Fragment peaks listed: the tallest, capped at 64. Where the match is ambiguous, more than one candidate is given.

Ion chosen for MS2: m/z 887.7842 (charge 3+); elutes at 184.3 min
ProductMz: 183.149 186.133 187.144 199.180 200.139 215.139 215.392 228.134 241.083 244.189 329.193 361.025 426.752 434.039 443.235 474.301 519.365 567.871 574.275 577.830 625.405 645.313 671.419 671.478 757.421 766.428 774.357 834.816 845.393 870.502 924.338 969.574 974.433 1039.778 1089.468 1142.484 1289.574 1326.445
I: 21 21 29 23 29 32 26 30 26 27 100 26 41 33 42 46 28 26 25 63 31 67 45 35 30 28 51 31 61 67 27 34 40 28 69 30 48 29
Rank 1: KGGSAIAATIVNAAFSLDEAEAMNPGR
Posterior probability: 99%
Modified residues: none; Formula: C113H185N33O39S; Theoretical neutral mass: 2660.3228 Da; Error: +3.0 ppm; Share of listed intensity explained: 55%; Backbone bonds with an ion: 13 of 26; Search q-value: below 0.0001; From protein: Precorrin-3B C17-methyltransferase/precorrin-8X methylmutase (cbiCH, Q8KFE0); Protein's organism: Chlorobaculum tepidum; Order not fixed by the main ion series: K1-T9, N12-A13, A14-F15, S16-L17, P25-R27
Peaks accounted for: [(329.19, "y3"), (443.24, "y4"), (574.28, "y5"), (645.31, "y6"), (774.36, "y7"), (845.39, "y8"), (974.43, "y9"), (1089.47, "y10"), (1289.57, "y12"), (757.42, "b9"), (870.50, "b10"), (969.57, "b11"), (577.83, "b13²⁺"), (426.75, "b10-H2O²⁺"), (187.14, "TI-CO internal"), (215.14, "TI internal")]

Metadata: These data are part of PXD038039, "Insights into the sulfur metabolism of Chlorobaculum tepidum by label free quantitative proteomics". Organism of origin: Chlorobaculum tepidum TLS. Conditions of this sample: material: whole cell lysate; time: 40 hours post incubation. Proteins were cut into peptides with trypsin. Peptides were fragmented with HCD.